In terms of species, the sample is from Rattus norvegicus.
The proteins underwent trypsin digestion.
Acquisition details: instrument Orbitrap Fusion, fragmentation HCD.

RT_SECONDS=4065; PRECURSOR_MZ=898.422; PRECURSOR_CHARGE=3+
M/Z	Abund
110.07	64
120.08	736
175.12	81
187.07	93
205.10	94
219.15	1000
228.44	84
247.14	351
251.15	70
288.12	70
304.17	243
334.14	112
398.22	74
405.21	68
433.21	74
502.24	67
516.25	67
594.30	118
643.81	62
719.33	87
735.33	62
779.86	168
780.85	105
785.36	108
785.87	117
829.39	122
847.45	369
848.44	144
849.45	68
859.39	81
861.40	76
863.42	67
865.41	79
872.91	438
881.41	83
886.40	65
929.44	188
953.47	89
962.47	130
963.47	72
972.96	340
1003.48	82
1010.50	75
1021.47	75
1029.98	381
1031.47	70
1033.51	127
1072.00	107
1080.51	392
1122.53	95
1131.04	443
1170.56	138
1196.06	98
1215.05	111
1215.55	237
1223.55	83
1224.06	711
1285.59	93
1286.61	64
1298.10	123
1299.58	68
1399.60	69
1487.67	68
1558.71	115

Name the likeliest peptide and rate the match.
* VFGETTNSLSVAW[Oxidation]DHADGPVQQYR (prob. 90%)

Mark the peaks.
175.12 y1 +R | 594.30 y4 +QQY | 847.45 y7 +GPV | 962.47 y8 +D | 1033.51 y9 +A | 1170.56 y10 +H | 1285.59 y11 +D | 1487.67 y12 +W[Oxidation] | 1558.71 y13 +A | 779.86 y13 2+ | 829.39 y14 2+ +V | 872.91 y15 2+ +S | 929.44 y16 2+ +L | 972.96 y17 2+ +S | 1029.98 y18 2+ +N | 1080.51 y19 2+ +T | 1131.04 y20 2+ +T | 1224.06 y22 2+ +GE | 247.14 b2 +VF | 304.17 b3 +G | 433.21 b4 +E | 735.33 y12-H2O 2+ | 1021.47 y18-NH3 2+ | 1072.00 y19-NH3 2+ | 1122.53 y20-NH3 2+ | 1215.05 y22-H2O 2+ | 1215.55 y22-NH3 2+ | 516.25 b5-H2O | 219.15 a2 | 405.21 a4 | 187.07 int GE | 205.10 int FG | 288.12 int GET | 334.14 int FGE | 110.07 Imm-H | 120.08 Imm-F

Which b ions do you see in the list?
b2, b3 and b4.

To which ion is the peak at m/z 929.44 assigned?
Ion y16 2+ is the peak at m/z 929.44: the last 16 residues (LSVAWDHADGPVQQYR), charge 2+.

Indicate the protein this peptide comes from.
Collagen type XII alpha 1 chain (Col12a1, A0A0G2KAJ7), residues 2034 to 2057.